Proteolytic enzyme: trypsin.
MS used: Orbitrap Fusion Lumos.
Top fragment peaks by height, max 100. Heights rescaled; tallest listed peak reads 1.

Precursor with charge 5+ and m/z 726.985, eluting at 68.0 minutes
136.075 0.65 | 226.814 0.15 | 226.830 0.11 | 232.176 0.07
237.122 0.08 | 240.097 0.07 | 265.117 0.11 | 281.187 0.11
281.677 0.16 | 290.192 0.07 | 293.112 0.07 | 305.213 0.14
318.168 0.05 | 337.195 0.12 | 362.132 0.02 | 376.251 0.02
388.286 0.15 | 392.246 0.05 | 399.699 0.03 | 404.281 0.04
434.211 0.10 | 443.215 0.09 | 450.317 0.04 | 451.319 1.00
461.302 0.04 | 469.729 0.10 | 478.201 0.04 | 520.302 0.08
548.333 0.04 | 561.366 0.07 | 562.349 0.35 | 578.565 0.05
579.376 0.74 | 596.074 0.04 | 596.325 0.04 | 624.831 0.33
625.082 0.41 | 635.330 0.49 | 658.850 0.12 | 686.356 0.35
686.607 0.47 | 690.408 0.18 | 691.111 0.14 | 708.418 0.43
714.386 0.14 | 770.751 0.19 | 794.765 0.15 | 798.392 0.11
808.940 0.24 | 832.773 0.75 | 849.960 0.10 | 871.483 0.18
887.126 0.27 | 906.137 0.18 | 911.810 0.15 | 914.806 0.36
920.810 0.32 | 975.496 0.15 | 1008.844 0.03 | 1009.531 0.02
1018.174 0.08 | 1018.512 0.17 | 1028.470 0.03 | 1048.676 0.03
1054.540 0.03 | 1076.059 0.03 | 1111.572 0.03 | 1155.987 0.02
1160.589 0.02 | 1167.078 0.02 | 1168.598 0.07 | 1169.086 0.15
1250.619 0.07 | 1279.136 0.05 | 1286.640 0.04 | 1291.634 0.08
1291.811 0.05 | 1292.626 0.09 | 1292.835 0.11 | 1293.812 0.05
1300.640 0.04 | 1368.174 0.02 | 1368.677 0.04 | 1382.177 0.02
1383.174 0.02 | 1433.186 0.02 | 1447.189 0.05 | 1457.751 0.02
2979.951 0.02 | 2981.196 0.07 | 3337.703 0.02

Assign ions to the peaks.
136.075 [imm Y], 237.122 [internal-YT-CO], 265.117 [internal-YT], 281.677 [y2-NH3^2], 290.192 [y2^2], 293.112 [internal-YE], 305.213 [intact tag], 392.246 [b1], 451.319 [y1], 478.201 [internal-PGHAD], 520.302 [b2], 548.333 [internal-K[+304.2071]D], 561.366 [y2-H2O], 562.349 [y2-NH3], 579.376 [y2], 635.330 [b3], 690.408 [y3-H2O], 708.418 [y3], 770.751 [b15^3], 798.392 [b4], 808.940 [b9^2], 832.773 [b17^3], 849.960 [b10-NH3^2], 871.483 [y4], 887.126 [b18^3], 920.810 [b19^3], 1018.174 [b21^3], 1018.512 [b21^3 13C], 1250.619 [y7]

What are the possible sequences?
{"[+304.2071]-SQDYSAIK[+304.2071]DVFRPGHADYTYEQK[+304.2071]": "99%"}

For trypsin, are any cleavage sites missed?
Yes: after K8 (1 in all).